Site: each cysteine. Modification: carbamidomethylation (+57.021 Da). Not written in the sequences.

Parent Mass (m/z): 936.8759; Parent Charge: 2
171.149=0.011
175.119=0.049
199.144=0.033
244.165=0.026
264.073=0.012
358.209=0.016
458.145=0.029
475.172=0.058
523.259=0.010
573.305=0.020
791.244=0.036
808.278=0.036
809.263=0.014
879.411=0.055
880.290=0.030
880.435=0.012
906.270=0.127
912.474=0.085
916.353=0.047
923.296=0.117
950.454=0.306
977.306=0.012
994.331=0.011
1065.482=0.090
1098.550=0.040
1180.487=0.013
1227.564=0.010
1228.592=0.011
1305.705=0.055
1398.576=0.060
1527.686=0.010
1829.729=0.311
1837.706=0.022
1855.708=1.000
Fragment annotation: {"175.119": "y1", "523.259": "y5", "879.411": "y8", "950.454": "y9", "1065.482": "y10", "1180.487": "y11", "1398.576": "y13", "475.172": "b3", "808.278": "b6", "923.296": "b7", "994.331": "b8", "458.145": "b3-NH3", "791.244": "b6-NH3", "906.270": "b7-NH3", "977.306": "b8-NH3"}
Top candidate: [Carbamyl]-RCDSMDDAPCVGGSFR [40%]

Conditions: Source organism: Nematostella vectensis. The digesting enzyme was trypsin. Spectra were acquired on Q Exactive. Charge deconvolution was applied to those fragments whose charge was readable.